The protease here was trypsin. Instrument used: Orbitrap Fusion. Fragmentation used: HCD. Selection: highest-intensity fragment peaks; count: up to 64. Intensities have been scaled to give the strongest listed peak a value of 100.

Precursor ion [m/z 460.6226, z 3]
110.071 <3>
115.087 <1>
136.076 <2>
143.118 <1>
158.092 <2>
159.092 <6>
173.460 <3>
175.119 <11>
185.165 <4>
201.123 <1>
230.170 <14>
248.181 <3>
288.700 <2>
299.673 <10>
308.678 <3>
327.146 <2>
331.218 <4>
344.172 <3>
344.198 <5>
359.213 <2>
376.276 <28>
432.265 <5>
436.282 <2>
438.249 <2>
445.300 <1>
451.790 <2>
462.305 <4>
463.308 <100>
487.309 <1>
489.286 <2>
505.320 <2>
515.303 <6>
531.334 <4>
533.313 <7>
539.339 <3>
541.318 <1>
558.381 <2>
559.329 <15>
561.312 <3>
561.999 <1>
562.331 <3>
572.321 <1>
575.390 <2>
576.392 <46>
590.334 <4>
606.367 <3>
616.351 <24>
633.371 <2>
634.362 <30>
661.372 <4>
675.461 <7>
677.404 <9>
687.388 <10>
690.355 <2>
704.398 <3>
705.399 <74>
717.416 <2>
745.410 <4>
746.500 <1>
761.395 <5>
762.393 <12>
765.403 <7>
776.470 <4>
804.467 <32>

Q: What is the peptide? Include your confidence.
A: (tmt)-TTTTAVISK(tmt)
Conf.: 99%

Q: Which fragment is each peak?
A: y1 +K(tmt) (376.28), y2 +S (463.31), y3 +I (576.39), y3^2 (288.70), y4 +V (675.46), y5 +A (746.50), b1 +(tmt)-T (331.22), b2 +T (432.27), b3 +T (533.31), b4 +T (634.36), b5 +A (705.40), b6 +V (804.47), y2-H2O (445.30), y3-H2O (558.38), b3-H2O (515.30), b4-H2O (616.35), b5-H2O (687.39), a3 (505.32), a4 (606.37), a5 (677.40), a6 (776.47), internal-IS (201.12), cleaved tag (230.17)

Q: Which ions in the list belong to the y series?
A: y1, y2, y3, y4 and y5.